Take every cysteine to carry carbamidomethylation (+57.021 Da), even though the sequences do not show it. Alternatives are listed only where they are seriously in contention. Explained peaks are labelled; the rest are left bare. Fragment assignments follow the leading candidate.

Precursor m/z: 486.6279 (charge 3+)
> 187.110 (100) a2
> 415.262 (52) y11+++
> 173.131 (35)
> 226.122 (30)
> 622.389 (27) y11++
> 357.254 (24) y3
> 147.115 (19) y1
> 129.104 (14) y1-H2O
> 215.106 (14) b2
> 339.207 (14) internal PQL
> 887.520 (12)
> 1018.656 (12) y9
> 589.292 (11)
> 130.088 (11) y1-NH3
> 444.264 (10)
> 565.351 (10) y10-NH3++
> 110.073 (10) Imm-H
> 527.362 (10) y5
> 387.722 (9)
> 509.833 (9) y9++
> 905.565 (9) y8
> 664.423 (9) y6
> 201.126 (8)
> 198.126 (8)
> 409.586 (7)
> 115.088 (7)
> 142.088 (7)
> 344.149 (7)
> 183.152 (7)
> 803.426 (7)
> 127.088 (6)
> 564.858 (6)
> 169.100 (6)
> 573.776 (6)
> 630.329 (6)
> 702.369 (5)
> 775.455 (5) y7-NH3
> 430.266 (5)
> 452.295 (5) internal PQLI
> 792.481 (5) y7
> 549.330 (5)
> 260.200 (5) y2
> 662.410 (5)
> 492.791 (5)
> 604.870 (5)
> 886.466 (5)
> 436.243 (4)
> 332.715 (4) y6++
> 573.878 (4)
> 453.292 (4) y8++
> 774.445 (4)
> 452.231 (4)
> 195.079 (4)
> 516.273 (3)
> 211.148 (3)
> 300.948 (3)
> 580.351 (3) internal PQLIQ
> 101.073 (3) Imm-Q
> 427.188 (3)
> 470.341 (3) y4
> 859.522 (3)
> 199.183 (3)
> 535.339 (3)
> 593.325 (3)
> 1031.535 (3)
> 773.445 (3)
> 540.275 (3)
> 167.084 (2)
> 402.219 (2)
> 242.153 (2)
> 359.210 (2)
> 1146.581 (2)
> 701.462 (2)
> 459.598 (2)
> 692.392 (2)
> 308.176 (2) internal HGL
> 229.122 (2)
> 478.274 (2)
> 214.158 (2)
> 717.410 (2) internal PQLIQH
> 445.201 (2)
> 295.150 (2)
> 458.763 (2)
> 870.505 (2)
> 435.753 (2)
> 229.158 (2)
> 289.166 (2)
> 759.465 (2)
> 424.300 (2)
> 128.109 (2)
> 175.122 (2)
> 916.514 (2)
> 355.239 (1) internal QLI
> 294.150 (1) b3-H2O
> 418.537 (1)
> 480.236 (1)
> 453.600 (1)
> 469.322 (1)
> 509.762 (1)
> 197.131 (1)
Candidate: DVPQLIQHGLPLK
Chance of being right: 99%
Molecular formula: C67H112N18O18 | Matched intensity: 54% | Cleavages seen: 10 of 12 | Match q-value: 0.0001 | Source protein: Pyruvate dehydrogenase E1 component subunit alpha (pdhA, A0A2R8A0V9) | Organism: Carnobacterium divergens | Precursor neutral mass: 1456.862 Da | Residues the ladder does not order: D1-V2, P3-Q4
Another precursor seems to contribute: SIIDDLTIHYNR (3+, m/z 487.26): 175.122: y1; 201.126: b2; 289.166: y2; 452.231: y3; 589.292: y4; 803.426: y6; 916.514: y7; 1031.535: y8

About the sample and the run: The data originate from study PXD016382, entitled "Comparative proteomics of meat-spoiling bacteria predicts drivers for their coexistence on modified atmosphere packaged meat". Recorded for this sample: material: bacterial cells; medium: meat simulation medium; time: exponential growth phase. Enzyme used for proteolysis: trypsin. Instrument = Q Exactive HF-X; fragmentation = HCD.